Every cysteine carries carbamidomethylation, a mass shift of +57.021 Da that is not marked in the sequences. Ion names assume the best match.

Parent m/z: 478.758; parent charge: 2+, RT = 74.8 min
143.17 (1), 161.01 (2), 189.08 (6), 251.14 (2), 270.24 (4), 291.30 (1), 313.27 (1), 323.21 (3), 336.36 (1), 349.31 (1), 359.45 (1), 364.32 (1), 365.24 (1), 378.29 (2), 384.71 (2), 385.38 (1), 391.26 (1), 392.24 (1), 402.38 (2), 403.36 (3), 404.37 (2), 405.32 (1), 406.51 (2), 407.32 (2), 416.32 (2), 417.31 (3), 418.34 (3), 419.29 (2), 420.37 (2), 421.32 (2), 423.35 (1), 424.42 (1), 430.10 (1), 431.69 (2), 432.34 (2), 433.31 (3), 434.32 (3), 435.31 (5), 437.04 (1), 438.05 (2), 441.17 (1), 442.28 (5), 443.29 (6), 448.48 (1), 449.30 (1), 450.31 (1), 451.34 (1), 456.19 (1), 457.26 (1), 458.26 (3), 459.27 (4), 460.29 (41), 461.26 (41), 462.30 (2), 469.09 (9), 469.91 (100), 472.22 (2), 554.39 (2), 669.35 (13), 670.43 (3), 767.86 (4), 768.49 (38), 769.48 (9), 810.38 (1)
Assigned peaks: y3 = 407.32; y4 = 554.39; y5 = 669.35; y6 = 768.49; y7(2+) = 435.31; b2 = 189.08; b4 = 403.36; b3-H2O = 270.24; a2 = 161.01; prec-H2O(2+) = 469.91; y5 iso1 = 670.43; y6 iso1 = 769.48
Match: STVDFFLK (99%)
Modifications: none; Calculated monoisotopic mass: 955.5015 Da; Cleavages seen: 5 of 7; Source protein: Periplasmic serine protease DO (BB_0104, O51131); Protein's organism: Borreliella burgdorferi; Stretches of unproven order: F6-K8

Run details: Sample species: Borreliella burgdorferi. Sample details: run type: fraction series; strain: B31-5A4; material: cell lysate; medium: BSK-II medium; extract: glycerol gradient 10-40% fraction; fraction: fraction 5. The proteins had been digested by trypsin. Setup: LTQ Orbitrap Velos, CID. Fragments were measured at unit resolution, so match them within 0.5 m/z.